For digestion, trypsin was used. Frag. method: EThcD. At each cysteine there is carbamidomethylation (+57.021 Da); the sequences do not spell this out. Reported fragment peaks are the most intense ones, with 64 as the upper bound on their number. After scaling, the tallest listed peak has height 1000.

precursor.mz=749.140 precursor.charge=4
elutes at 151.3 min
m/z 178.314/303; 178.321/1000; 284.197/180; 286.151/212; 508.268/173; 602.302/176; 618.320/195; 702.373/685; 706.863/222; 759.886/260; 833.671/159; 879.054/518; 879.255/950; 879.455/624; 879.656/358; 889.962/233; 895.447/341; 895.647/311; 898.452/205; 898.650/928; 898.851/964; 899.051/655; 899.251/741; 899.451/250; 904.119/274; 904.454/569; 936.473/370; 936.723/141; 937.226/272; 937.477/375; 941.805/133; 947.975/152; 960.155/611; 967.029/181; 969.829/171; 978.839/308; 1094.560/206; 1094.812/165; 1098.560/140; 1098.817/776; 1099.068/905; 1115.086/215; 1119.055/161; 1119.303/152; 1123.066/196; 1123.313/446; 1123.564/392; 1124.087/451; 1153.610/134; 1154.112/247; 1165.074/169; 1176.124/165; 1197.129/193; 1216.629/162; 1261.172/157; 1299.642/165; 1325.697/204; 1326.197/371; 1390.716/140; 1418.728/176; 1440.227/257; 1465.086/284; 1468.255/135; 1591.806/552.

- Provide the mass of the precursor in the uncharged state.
  From (m/z − 1.00728) × 4 we get 2992.531 Da.

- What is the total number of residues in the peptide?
  Length: 27 residues.

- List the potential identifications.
  VALPNVGQAFSDFLDLQFKPTSKEEGR, probability 0.99

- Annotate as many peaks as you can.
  [(284.197, "b3"), (508.268, "z9++"), (602.302, "z5"), (618.320, "y5"), (702.373, "z12++"), (759.886, "z13++"), (889.962, "z15++"), (904.119, "y24+++"), (904.454, "y24+++ iso1"), (936.473, "z25+++"), (941.805, "y25+++"), (960.155, "z26+++"), (1153.610, "c21++"), (1154.112, "c21++ iso1"), (1197.129, "c22++"), (1216.629, "c12"), (1261.172, "c23++"), (1325.697, "c24++"), (1326.197, "c24++ iso1"), (1418.728, "c26++"), (1591.806, "c15")]

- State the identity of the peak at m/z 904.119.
  For m/z 904.119, the assignment is y24+++: the last 24 residues (PNVGQAFSDFLDLQFKPTSKEEGR), charge 3+.

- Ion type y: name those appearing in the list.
  y5, y24 and y25.